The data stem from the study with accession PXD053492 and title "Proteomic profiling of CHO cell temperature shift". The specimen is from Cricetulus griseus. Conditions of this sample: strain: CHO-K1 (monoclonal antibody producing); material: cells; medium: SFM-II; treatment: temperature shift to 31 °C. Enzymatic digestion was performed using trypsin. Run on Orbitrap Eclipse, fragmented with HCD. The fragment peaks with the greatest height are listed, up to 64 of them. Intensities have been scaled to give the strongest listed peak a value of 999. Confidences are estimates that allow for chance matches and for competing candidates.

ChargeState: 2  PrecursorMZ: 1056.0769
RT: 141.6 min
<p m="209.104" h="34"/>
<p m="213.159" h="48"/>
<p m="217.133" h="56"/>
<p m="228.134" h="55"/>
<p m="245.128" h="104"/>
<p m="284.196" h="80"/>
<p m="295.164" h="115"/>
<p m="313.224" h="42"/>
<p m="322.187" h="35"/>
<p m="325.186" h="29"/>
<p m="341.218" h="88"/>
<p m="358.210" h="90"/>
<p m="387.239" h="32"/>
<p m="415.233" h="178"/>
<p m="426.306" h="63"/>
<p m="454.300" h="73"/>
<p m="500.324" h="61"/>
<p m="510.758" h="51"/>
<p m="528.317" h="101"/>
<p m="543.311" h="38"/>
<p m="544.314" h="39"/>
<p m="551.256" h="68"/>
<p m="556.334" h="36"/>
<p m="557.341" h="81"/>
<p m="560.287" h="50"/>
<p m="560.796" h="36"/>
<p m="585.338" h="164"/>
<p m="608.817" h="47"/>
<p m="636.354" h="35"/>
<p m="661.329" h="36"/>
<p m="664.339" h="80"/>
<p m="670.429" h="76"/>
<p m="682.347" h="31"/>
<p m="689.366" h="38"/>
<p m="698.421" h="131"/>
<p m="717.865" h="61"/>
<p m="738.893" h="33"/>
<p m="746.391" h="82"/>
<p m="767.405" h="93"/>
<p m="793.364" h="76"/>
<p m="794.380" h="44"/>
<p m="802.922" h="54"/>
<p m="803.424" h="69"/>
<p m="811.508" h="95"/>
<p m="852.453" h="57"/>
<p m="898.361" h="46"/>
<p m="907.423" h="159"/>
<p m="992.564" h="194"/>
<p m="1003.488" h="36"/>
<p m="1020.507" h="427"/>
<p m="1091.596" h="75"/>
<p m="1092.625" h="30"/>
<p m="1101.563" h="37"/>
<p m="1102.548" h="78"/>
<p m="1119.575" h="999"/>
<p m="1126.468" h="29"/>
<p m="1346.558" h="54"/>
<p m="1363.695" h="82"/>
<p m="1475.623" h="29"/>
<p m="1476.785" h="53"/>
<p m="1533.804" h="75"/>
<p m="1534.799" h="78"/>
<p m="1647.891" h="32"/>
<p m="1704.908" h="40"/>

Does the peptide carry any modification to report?
No, there is none to report.

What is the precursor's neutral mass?
2110.139 Da, found by subtracting 1.00728 from the m/z and multiplying the difference by 2.

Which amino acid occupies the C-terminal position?
Residue: tyrosine (Y).

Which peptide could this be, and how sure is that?
AHLNDIENIVPFLGIGLLY
Conf.: 99%
Next best: -

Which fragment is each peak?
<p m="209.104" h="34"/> b2
<p m="213.159" h="48"/> int IV
<p m="217.133" h="56"/> int PF-CO
<p m="228.134" h="55"/> int LN
<p m="245.128" h="104"/> int PF
<p m="284.196" h="80"/> int LGI
<p m="295.164" h="115"/> y2
<p m="313.224" h="42"/> n/a
<p m="322.187" h="35"/> b3
<p m="325.186" h="29"/> n/a
<p m="341.218" h="88"/> int LGIG
<p m="358.210" h="90"/> int PFL
<p m="387.239" h="32"/> n/a
<p m="415.233" h="178"/> int PFLG
<p m="426.306" h="63"/> n/a
<p m="454.300" h="73"/> n/a
<p m="500.324" h="61"/> n/a
<p m="510.758" h="51"/> b9 2+
<p m="528.317" h="101"/> int PFLGI
<p m="543.311" h="38"/> n/a
<p m="544.314" h="39"/> n/a
<p m="551.256" h="68"/> b5
<p m="556.334" h="36"/> n/a
<p m="557.341" h="81"/> n/a
<p m="560.287" h="50"/> b10 2+
<p m="560.796" h="36"/> n/a
<p m="585.338" h="164"/> int PFLGIG
<p m="608.817" h="47"/> b11 2+
<p m="636.354" h="35"/> n/a
<p m="661.329" h="36"/> n/a
<p m="664.339" h="80"/> b6
<p m="670.429" h="76"/> n/a
<p m="682.347" h="31"/> b12 2+
<p m="689.366" h="38"/> n/a
<p m="698.421" h="131"/> n/a
<p m="717.865" h="61"/> n/a
<p m="738.893" h="33"/> b13 2+
<p m="746.391" h="82"/> n/a
<p m="767.405" h="93"/> b14 2+
<p m="793.364" h="76"/> n/a
<p m="794.380" h="44"/> n/a
<p m="802.922" h="54"/> n/a
<p m="803.424" h="69"/> n/a
<p m="811.508" h="95"/> n/a
<p m="852.453" h="57"/> b16 2+
<p m="898.361" h="46"/> n/a
<p m="907.423" h="159"/> b8
<p m="992.564" h="194"/> y9
<p m="1003.488" h="36"/> b9-NH3
<p m="1020.507" h="427"/> b9
<p m="1091.596" h="75"/> n/a
<p m="1092.625" h="30"/> n/a
<p m="1101.563" h="37"/> b10-H2O
<p m="1102.548" h="78"/> b10-NH3
<p m="1119.575" h="999"/> b10
<p m="1126.468" h="29"/> n/a
<p m="1346.558" h="54"/> n/a
<p m="1363.695" h="82"/> b12
<p m="1475.623" h="29"/> n/a
<p m="1476.785" h="53"/> b13
<p m="1533.804" h="75"/> b14
<p m="1534.799" h="78"/> b14 M+1
<p m="1647.891" h="32"/> n/a
<p m="1704.908" h="40"/> n/a

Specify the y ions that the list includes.
y2 and y9.